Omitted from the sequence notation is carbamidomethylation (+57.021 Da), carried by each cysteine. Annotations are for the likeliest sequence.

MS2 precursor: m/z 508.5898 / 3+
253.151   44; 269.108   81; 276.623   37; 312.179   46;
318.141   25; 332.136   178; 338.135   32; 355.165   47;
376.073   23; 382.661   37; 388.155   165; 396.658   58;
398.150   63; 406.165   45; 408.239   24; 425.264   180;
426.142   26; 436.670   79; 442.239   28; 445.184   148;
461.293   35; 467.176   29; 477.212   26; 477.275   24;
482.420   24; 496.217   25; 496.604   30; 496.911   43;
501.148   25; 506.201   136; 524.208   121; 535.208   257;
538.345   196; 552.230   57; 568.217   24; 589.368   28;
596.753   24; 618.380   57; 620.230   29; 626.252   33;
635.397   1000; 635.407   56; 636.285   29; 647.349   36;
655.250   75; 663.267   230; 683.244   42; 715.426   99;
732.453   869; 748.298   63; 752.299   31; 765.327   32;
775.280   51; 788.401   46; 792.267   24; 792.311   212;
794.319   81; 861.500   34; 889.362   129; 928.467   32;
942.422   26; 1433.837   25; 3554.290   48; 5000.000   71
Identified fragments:
m/z 269.108: b(2)
m/z 312.179: y(2)
m/z 332.136: b(5)++
m/z 388.155: b(3)-H2O
m/z 396.658: b(6)++
m/z 398.150: internal-MHE
m/z 406.165: b(3)
m/z 408.239: y(3)-NH3
m/z 425.264: y(3)
m/z 436.670: b(7)-NH3++
m/z 445.184: b(7)++
m/z 524.208: internal-HEQE
m/z 535.208: b(4)
m/z 538.345: y(4)
m/z 635.397: y(5)
m/z 663.267: b(5)
m/z 715.426: y(6)-NH3
m/z 732.453: y(6)
m/z 775.280: b(6)-NH3
m/z 792.311: b(6)
m/z 861.500: y(7)
m/z 889.362: b(7)
Proposed peptide: HMHEQEPPIIHR
Posterior probability: 0.99
Modified residues: none
Monoisotopic mass: 1522.7463 Da
Precursor error: +0.8 ppm
Intensity explained: 72%
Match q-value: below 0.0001
Precursor neutral mass: 1522.748 Da

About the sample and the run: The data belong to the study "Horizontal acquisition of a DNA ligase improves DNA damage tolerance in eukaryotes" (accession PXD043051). Organism: Adineta vaga. Sample conditions: material: whole animal soluble protein extract. Digestion protease: trypsin. Instrument of acquisition: timsTOF Pro.